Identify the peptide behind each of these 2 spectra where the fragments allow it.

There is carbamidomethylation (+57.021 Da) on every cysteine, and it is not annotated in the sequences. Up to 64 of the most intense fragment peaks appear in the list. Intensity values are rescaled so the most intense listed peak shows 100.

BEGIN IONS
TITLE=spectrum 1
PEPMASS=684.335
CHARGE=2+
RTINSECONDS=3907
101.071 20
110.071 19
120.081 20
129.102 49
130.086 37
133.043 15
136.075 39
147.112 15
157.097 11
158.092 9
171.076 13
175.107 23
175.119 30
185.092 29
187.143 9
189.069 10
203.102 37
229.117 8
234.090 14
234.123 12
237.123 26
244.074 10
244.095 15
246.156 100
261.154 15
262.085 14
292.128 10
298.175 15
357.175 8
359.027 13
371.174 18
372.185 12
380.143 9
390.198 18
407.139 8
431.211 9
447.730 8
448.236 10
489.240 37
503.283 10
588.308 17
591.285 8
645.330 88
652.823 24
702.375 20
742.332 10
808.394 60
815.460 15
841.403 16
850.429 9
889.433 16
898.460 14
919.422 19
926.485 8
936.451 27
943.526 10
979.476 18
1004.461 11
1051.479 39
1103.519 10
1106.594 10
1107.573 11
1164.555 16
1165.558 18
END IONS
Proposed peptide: CTYQLAQIEGGK
Estimated confidence: firm, 99%
Matched intensity: 30%
Precursor neutral mass: 1366.655 Da
Order taken from the database: C1-T2, A6-Q7
Explained peaks: 147.112 (y1+), 261.154 (y3+), 390.198 (y4+), 503.283 (y5+), 702.375 (y7+), 815.460 (y8+), 943.526 (y9+), 1106.594 (y10+), 262.085 (b2+), 1164.555 (b10+), 129.102 (y1-H2O+), 130.086 (y1-NH3+), 372.185 (y4-H2O+), 926.485 (y9-NH3+), 244.074 (b2-H2O+), 407.139 (b3-H2O+), 133.043 (a1+), 234.090 (a2+), 357.175 (internal-IEGG), 101.071 (imm Q), 136.075 (imm Y), 1165.558 (b10+ isotope)
Likely also present: TTLDQYGVGADAR (2+, m/z 683.83): 175.119 (y1+), 203.102 (b2+), 246.156 (y2+), 431.211 (b4+), 489.240 (y5+), 588.308 (y6+), 645.330 (y7+), 808.394 (y8+), 936.451 (y9+), 1051.479 (y10+)

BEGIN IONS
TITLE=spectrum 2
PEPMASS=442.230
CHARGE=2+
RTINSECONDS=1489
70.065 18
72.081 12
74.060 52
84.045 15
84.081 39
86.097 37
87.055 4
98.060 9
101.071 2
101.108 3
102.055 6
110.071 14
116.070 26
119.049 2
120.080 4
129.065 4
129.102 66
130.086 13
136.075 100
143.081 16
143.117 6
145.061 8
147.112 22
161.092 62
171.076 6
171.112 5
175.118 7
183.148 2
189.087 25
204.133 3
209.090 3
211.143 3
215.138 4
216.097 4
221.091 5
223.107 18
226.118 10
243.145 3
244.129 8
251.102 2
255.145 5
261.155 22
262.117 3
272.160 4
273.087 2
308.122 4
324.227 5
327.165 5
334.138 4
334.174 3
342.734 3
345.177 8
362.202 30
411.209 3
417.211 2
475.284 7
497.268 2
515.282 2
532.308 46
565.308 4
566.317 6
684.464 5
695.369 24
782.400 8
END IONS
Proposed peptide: TSYGINTK
Estimated confidence: fair, 75%
Precursor neutral mass: 882.445 Da
Explained peaks: 147.112 (y1+), 362.202 (y3+), 475.284 (y4+), 532.308 (y5+), 695.369 (y6+), 782.400 (y7+), 189.087 (b2+), 129.102 (y1-H2O+), 130.086 (y1-NH3+), 345.177 (y3-NH3+), 515.282 (y5-NH3+), 171.076 (b2-H2O+), 334.138 (b3-H2O+), 74.060 (a1+), 161.092 (a2+), 143.117 (internal-GI-CO), 171.112 (internal-GI), 216.097 (internal-NT), 221.091 (internal-YG), 223.107 (internal-SY-CO), 251.102 (internal-SY), 308.122 (internal-SYG), 334.174 (internal-YGI), 84.081 (imm K-NH3), 86.097 (imm L/I), 87.055 (imm N), 101.108 (imm K), 136.075 (imm Y)

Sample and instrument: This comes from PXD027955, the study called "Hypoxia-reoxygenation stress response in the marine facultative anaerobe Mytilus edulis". Taxon: Mytilus edulis. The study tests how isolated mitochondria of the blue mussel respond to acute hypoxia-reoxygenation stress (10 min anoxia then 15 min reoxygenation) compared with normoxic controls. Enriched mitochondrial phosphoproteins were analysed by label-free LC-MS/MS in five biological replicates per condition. The sample was digested using trypsin. Instrument = Q Exactive.